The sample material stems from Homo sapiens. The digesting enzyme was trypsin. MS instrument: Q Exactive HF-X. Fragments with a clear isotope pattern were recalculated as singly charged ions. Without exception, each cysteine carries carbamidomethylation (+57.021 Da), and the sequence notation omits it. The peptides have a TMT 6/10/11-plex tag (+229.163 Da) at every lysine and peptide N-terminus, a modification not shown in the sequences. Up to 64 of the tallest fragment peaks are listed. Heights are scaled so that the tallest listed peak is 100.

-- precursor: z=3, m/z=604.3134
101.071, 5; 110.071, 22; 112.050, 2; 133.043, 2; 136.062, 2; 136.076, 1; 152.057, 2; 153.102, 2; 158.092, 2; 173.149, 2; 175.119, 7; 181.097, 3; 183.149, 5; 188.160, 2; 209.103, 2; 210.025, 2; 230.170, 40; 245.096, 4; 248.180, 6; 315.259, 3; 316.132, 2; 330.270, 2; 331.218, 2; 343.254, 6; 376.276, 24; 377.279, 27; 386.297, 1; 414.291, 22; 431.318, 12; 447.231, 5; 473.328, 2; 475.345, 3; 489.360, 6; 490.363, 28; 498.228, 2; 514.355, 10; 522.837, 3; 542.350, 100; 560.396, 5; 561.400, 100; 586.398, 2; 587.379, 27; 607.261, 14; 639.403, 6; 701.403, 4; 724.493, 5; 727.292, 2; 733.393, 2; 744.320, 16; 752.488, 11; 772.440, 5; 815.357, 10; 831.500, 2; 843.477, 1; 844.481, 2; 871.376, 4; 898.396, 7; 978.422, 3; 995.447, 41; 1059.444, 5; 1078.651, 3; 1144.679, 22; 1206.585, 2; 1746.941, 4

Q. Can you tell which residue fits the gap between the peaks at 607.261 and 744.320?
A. The gap is 137.059, which matches histidine (H), residue mass 137.059.

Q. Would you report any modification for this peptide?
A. Yes. To report: oxidation on M7.

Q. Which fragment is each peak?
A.
- y1, 175.119
- y4, 447.231
- y5, 607.261
- y6, 744.320
- y7, 815.357
- y9, 1059.444
- b1, 343.254
- b2, 414.291
- b3, 542.350
- b4, 639.403
- b5, 752.488
- y1-NH3, 158.092
- y6-NH3, 727.292
- y8-CH4SO, 898.396
- y9-CH4SO, 995.447
- a1, 315.259
- a2, 386.297
- a3, 514.355
- a5, 724.493
- PM[+15.9949]A internal, 316.132
- imm(Q), 101.071
- imm(H), 110.071
- imm(C(cam)), 133.043
- intact tag, 230.170

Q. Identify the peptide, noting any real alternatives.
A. LAQPLPM[+15.9949]AHCANSR 0.99

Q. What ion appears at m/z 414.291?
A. The ion b2 gives the peak at m/z 414.291; it corresponds to the first 2 residues (LA), charge 1+.

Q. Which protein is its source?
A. E3 ubiquitin-protein transferase MAEA (MAEA, Q7L5Y9), residues 324 to 337.

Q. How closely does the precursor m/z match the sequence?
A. The theoretical value, m/z 604.3133, yields a relative error of +0.2 ppm.